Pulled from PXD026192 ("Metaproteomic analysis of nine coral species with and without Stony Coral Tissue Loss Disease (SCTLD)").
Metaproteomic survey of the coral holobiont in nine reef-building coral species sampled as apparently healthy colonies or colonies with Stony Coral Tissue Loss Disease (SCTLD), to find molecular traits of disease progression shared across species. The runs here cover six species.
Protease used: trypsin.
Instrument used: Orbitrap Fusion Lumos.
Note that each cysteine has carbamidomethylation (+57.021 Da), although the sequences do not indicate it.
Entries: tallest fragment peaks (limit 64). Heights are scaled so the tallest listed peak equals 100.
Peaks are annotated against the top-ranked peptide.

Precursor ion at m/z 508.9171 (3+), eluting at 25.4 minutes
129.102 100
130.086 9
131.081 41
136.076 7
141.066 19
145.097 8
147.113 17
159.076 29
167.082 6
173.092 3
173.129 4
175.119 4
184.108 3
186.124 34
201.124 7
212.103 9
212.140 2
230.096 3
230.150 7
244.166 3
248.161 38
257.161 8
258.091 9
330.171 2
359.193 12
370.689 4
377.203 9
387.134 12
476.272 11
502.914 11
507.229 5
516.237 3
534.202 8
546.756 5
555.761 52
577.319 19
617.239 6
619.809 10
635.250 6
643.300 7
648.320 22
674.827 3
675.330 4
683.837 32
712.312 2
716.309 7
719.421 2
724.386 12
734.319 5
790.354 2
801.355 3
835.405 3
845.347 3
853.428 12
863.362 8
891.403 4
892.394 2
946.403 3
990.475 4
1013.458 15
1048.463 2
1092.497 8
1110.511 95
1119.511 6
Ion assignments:
147.113,y1 +K
248.161,y2 +T
377.203,y3 +E
476.272,y4 +V
577.319,y5 +T
724.386,y6 +F
853.428,y7 +E
1013.458,y8 +C
507.229,y8^2+
1110.511,y9 +P
555.761,y9^2+
619.809,y10^2+ +K
648.320,y11^2+ +G
683.837,y12^2+ +A
159.076,b2 +GT
801.355,b8
129.102,y1-H2O
130.086,y1-NH3
230.150,y2-H2O
359.193,y3-H2O
1092.497,y9-H2O
546.756,y9-H2O^2+
674.827,y12-H2O^2+
675.330,y12-NH3^2+
141.066,b2-H2O
212.103,b3-H2O
516.237,b10-H2O^2+
131.081,a2
502.914,precursor-H2O^3+
145.097,internal TA-CO
173.092,internal TA
173.129,internal TV-CO
186.124,internal GK
201.124,internal TV
230.096,internal PC-CO
257.161,internal AGK
258.091,internal PC
387.134,internal PCE
534.202,internal PCEF
635.250,internal PCEFT
734.319,internal PCEFTV
Best candidate: GTAGKPCEFTVETK
Estimated confidence: 0.99
Mods: only the fixed ones | Calculated monoisotopic mass: 1523.7290 Da | Cleavages seen: 12 of 13 | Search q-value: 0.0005 | Measured neutral mass: 1523.729 Da